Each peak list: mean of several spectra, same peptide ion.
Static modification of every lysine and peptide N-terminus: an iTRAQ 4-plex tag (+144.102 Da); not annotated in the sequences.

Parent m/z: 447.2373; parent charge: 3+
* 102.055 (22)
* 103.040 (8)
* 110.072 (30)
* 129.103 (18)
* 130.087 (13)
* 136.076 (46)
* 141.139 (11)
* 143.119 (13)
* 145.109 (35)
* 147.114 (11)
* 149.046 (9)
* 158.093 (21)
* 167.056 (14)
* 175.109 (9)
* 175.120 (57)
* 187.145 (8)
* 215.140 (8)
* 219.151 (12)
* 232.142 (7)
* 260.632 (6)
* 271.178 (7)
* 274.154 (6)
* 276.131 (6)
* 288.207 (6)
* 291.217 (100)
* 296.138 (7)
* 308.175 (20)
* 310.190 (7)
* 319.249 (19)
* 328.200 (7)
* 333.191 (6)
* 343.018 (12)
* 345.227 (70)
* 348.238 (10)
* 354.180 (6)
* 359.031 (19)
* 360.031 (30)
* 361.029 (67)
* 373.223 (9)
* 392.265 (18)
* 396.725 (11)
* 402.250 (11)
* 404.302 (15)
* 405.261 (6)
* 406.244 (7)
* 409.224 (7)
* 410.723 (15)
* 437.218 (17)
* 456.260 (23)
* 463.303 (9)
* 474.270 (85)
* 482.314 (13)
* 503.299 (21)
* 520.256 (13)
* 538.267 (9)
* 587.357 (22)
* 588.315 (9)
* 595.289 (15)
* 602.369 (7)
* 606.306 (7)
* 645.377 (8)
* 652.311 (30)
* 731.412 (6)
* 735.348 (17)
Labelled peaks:
175.120	y1
288.207	y2
345.227	y3
474.270	y4
587.357	y5
308.175	b1
437.218	b2
538.267	b3
595.289	b4
652.311	b5
158.093	y1-NH3
271.178	y2-NH3
328.200	y3-NH3
456.260	y4-H2O
520.256	b3-H2O
735.348	b6-H2O
409.224	a2
187.145	internal-TL-CO
215.140	internal-TL
102.055	immonium E
136.076	immonium Y
145.109	whole tag
Top hit: YETGGTLEGLR
Match probability: 0.99
Runners-up: -
Elemental formula: C55[13C]3H94N15[15N]O20; Theoretical neutral mass: 1338.6901 Da

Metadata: The sample is from Plasmodium falciparum. Method used for fragmentation: HCD.